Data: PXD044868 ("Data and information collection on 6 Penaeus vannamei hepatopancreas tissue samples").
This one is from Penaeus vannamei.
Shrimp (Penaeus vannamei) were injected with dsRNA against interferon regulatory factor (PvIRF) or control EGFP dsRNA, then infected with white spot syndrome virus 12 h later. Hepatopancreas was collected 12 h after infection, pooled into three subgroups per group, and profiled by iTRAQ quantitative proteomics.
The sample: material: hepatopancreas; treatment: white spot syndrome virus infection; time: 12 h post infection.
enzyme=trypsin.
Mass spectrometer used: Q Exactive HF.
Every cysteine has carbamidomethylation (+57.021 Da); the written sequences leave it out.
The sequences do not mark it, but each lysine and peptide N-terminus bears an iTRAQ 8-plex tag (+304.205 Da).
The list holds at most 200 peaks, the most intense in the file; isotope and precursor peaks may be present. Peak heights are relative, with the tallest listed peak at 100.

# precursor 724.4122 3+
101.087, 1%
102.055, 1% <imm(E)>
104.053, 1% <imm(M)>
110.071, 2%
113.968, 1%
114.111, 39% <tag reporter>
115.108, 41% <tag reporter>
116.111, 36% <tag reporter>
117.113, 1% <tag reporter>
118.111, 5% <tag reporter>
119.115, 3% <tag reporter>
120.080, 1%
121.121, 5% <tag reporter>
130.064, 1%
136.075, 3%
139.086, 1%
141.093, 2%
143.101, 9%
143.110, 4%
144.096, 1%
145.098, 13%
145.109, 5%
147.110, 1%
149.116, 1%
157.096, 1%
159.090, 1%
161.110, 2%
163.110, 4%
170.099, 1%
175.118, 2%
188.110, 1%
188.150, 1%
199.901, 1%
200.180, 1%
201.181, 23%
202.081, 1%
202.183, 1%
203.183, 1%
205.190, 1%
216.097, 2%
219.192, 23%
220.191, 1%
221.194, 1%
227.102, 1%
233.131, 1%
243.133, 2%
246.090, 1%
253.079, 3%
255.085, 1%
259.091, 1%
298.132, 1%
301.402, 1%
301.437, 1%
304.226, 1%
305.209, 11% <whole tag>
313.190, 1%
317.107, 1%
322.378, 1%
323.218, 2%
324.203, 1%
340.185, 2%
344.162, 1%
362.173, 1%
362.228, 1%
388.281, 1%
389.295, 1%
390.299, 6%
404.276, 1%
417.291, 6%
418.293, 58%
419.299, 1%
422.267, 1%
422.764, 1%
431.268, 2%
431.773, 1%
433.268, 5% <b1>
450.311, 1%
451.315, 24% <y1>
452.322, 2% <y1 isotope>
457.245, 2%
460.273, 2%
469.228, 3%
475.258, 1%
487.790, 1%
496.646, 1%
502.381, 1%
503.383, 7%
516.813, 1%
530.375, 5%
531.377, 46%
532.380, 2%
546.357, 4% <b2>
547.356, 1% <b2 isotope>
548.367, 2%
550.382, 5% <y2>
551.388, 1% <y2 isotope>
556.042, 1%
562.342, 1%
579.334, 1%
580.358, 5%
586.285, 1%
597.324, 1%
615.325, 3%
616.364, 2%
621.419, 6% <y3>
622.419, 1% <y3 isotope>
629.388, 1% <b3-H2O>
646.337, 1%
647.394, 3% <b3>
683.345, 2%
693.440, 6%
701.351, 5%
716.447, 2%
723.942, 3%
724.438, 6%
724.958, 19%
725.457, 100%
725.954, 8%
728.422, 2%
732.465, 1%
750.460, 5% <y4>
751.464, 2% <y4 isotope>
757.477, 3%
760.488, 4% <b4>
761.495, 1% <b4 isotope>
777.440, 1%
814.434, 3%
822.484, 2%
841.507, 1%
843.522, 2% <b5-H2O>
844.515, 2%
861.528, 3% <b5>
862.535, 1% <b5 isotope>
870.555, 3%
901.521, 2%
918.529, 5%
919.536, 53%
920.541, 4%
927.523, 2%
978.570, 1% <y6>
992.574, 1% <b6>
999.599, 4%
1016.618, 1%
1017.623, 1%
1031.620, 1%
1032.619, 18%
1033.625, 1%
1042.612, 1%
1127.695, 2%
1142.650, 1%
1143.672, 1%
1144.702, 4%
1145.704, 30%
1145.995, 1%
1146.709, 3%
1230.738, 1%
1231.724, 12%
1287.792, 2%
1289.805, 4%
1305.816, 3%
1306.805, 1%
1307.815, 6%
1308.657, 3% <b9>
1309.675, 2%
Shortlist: {"QITLTMNSDIEAVK": "probable"}
Modifications: only the fixed ones
Chemical formula: C80[13C]14H163N23[15N]2O30S
Mass error: +0.9 ppm
Intensity explained: 25%
Bonds covered: 12 of 13
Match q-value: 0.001
Taxon: Penaeus vannamei
Stretches of unproven order: N7-S8